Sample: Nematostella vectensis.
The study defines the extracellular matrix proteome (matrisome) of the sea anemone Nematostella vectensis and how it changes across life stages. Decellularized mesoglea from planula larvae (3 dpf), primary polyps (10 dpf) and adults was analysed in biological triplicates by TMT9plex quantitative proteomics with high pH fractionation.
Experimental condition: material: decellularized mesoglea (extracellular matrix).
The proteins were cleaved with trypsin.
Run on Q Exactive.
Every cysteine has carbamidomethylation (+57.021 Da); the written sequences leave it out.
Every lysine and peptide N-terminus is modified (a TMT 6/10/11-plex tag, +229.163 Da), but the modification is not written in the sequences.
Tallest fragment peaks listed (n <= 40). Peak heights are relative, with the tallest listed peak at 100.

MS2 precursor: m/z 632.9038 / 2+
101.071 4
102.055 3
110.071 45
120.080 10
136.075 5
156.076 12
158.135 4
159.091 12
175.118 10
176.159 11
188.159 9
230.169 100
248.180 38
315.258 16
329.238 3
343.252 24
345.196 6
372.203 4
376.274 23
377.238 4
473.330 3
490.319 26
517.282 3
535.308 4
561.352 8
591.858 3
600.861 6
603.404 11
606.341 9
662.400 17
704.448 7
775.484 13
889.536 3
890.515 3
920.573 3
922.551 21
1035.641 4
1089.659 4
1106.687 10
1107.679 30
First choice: IFLTANK
P(correct): 0.99
Lower-ranked matches: -
Formula: C54[13C]8H103N11[15N]2O14; Matched intensity: 52%; Backbone bonds with an ion: 6 of 6; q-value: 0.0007; Protein: protein kinase C (NEMVEDRAFT_v1g98367, A7RYZ0); Residues: 663-669
Interpreted peaks:
101.071 4 ?
102.055 3 ?
110.071 45 ?
120.080 10 F immonium
136.075 5 ?
156.076 12 ?
158.135 4 ?
159.091 12 ?
175.118 10 ?
176.159 11 ?
188.159 9 ?
230.169 100 cleaved tag
248.180 38 ?
315.258 16 a1
329.238 3 ?
343.252 24 b1
345.196 6 ?
372.203 4 ?
376.274 23 y1
377.238 4 ?
473.330 3 ?
490.319 26 b2
517.282 3 ?
535.308 4 ?
561.352 8 y3
591.858 3 ?
600.861 6 ?
603.404 11 b3
606.341 9 ?
662.400 17 y4
704.448 7 b4
775.484 13 b5
889.536 3 b6
890.515 3 ?
920.573 3 ?
922.551 21 y6
1035.641 4 ?
1089.659 4 ?
1106.687 10 ?
1107.679 30 ?